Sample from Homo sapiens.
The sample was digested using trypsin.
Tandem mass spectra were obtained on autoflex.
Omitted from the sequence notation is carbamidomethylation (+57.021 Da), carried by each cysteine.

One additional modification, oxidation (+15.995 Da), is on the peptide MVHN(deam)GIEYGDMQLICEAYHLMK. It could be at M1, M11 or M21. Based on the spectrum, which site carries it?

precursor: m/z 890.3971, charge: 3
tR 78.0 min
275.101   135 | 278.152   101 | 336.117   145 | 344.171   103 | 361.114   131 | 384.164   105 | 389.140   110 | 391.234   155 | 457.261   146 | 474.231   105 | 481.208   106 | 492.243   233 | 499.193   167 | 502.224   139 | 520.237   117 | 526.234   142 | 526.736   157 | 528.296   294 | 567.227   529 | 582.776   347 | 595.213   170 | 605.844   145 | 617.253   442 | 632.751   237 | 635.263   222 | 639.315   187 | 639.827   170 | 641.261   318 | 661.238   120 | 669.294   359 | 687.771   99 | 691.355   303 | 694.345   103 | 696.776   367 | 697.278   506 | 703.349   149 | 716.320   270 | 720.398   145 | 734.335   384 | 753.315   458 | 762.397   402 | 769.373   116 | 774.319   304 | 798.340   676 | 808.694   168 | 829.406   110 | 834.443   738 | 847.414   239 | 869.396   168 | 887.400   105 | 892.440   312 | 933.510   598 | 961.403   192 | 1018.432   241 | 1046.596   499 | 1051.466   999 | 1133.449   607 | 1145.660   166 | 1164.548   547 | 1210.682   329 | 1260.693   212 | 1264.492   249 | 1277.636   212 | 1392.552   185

The evidence from b10²⁺ at 567.227, b7 at 798.340 and b10 at 1133.449 fits M1 and not M11. Checked against b7 at 798.340, y8 at 1051.466 and b10 at 1133.449: M1 fits, no fit for M21. The peptide is M(ox)VHN(deam)GIEYGDMQLICEAYHLMK, with the modification on M1.

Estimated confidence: high, 95%
Peaks accounted for: y2 (278.15) | internal YGD (336.12) | internal CEA (361.11) | b3 (384.16) | y3 (391.23) | b8²⁺ (481.21) | b4 (499.19) | y8²⁺ (526.23) | y8²⁺ M+1 (526.74) | y4 (528.30) | b10²⁺ (567.23) | y9²⁺ (582.78) | b11²⁺ (632.75) | y10²⁺ (639.32) | b6 (669.29) | b12-H2O²⁺ (687.77) | y5 (691.36) | y11-H2O²⁺ (694.35) | b12²⁺ (696.78) | b12²⁺ M+1 (697.28) | y11²⁺ (703.35) | b13²⁺ (753.32) | y6 (762.40) | b7 (798.34) | b8 (961.40) | b9 (1018.43) | y8 (1051.47) | b10 (1133.45) | y9 (1164.55) | b11 (1264.49) | y10 (1277.64) | b12 (1392.55)